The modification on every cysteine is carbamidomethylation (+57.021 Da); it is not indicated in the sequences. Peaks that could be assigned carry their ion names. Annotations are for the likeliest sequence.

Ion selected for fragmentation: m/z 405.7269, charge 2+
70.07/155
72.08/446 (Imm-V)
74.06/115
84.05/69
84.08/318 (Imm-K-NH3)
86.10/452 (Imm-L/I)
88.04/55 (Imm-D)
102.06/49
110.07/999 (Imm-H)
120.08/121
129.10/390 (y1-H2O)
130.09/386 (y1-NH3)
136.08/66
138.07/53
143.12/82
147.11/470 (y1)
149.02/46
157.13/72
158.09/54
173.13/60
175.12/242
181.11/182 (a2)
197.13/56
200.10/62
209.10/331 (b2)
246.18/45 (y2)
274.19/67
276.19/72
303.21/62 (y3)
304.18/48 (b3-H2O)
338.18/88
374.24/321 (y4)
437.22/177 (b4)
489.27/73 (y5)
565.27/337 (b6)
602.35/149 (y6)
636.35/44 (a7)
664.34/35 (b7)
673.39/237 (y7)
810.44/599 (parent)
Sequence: HALDAGVK - 99%
Elemental formula: C35H59N11O11
Calculated mass: 809.4396 Da
Explained intensity: 80%
Backbone bonds with an ion: 7 of 7
Residues whose order the peaks leave open: none

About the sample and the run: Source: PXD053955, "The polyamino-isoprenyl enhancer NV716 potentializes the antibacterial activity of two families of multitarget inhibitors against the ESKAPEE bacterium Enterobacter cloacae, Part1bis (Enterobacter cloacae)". Species sampled: Enterobacter cloacae. Sample details: strain: ATCC 23355; material: cell lysate; extract: streptavidin enrichment of click-labelled proteins. Protease for the digest: trypsin. Measured on Q Exactive Plus. Where isotope peaks gave a fragment's charge, it was converted to its singly charged m/z.